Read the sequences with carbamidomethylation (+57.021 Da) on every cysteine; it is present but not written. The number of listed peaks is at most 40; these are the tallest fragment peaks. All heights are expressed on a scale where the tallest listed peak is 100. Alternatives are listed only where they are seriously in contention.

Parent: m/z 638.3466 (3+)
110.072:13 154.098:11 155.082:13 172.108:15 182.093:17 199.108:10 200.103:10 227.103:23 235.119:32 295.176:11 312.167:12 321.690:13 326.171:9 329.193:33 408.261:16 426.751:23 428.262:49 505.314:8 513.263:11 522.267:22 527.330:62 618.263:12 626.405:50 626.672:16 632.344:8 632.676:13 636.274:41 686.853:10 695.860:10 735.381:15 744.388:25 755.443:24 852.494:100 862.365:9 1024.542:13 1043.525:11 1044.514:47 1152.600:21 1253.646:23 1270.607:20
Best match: QAILPHTGAGDPEVVVGPR
Probability correct: 0.99
Modifications: none
Share of listed intensity explained: 83%
Bonds covered: 11 of 18
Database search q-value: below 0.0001
Precursor neutral mass: 1912.018 Da
Order not shown by the fragments: Q1-A2, G8-A9, G10-D11, E13-V14, G17-R19
Explained peaks:
110.072: immonium H
155.082: int(GP)
172.108: a2
182.093: b2-H2O
199.108: int(PE-CO)
200.103: b2
227.103: int(PE)
235.119: int(PH)
295.176: b3-H2O
312.167: y3-NH3
321.690: b6-H2O++
326.171: int(PEV)
329.193: y3
408.261: b4-H2O
426.751: y8++
428.262: y4
505.314: b5-H2O
522.267: b11-H2O++
527.330: y5
632.344: p-H2O+++
632.676: p-NH3+++
686.853: y14-H2O++
695.860: y14++
735.381: y15-H2O++
744.388: y15++
755.443: y7
852.494: y8
1024.542: y10
1043.525: b11-H2O
1044.514: b11-NH3
1152.600: y12
1253.646: y13
1270.607: b13-NH3

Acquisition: Sample origin: Moorella thermoacetica ATCC 39073. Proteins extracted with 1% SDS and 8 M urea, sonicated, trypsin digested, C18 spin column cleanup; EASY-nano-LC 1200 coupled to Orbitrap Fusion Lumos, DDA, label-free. Cleaved with trypsin. Data were collected with HCD fragmentation on Orbitrap Fusion Lumos.